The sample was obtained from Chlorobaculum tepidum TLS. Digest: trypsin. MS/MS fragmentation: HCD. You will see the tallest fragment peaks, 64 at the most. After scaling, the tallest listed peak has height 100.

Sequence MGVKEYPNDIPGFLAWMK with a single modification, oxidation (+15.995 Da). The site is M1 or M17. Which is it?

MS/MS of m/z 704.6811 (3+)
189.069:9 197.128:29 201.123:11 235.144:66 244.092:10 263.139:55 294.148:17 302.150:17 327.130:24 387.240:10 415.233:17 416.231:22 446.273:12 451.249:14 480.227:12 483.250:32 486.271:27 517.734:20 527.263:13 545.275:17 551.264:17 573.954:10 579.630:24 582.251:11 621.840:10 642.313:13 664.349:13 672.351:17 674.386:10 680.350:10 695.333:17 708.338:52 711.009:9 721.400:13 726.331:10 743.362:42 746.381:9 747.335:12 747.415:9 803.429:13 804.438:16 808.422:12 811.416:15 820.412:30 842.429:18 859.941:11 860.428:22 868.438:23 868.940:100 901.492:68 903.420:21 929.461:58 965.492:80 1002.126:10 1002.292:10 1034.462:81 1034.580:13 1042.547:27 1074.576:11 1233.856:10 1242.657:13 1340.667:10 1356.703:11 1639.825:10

Take b6+ at 708.338, y8+ at 965.492 and b9+ at 1034.462: this evidence fits M17 and not M1. Site = M17; peptide = MGVKEYPNDIPGFLAWM(ox)K.

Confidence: high
Peak assignments:
m/z 1034.462: b9+
m/z 965.492: y8+
m/z 901.492: y8-CH4SO+
m/z 708.338: b6+
m/z 483.250: y8++
m/z 486.271: int(PGFLA)
m/z 327.130: int(PND)
m/z 868.438: y7+
m/z 416.231: b4+
m/z 517.734: b9++
m/z 294.148: y2+
m/z 551.264: y4+
m/z 672.351: int(PGFLAW)
m/z 302.150: int(PGF)
m/z 415.233: int(IPGF)
m/z 545.275: b5+
m/z 804.438: y7-CH4SO+
m/z 811.416: y6+
m/z 451.249: y8-CH4SO++
m/z 527.263: b5-H2O+
m/z 664.349: y5+
m/z 642.313: b12-H2O++
m/z 480.227: y3+
m/z 189.069: b2+
m/z 747.415: y6-CH4SO+